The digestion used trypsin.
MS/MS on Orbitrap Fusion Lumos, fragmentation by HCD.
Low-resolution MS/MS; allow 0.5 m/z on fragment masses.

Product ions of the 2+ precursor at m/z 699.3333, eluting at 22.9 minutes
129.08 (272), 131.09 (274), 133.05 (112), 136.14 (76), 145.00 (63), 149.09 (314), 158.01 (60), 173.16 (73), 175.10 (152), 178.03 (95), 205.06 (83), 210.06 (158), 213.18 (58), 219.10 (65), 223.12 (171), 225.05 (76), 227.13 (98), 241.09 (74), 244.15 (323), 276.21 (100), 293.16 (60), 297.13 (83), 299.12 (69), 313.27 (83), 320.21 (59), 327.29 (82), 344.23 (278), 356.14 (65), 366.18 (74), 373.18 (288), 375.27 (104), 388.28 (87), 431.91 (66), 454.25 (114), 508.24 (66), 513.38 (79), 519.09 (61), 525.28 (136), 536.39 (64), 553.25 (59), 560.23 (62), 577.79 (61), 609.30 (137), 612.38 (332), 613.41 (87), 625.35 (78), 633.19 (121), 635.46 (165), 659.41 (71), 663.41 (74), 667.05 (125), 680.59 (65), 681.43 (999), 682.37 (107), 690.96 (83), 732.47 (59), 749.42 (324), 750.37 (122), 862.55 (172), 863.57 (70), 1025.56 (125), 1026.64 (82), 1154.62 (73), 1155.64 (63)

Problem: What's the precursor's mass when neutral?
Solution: From (m/z − 1.00728) × 2 we get 1396.652 Da.

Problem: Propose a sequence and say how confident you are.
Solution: DQEYLHSHNVR
Confidence: very high
Lower-ranked matches: none close

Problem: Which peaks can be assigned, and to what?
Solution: 612.38 (y5), 749.42 (y6), 244.15 (b2), 373.18 (b3), 862.55 (y7), 175.10 (y1), 525.28 (y4), 1025.56 (y8), 750.37 (y6 iso1), 375.27 (y6^2+), 227.13 (b2-17), 613.41 (y5 iso1), 388.28 (y3), 1026.64 (y8 iso1), 513.38 (y8^2+), 136.14 (immonium Y), 366.18 (y6-18^2+), 1154.62 (y9), 863.57 (y7 iso1), 431.91 (y7^2+), 356.14 (b3-17), 1155.64 (y9 iso1), 519.09 (b4-17), 577.79 (y9^2+), 732.47 (y6-17)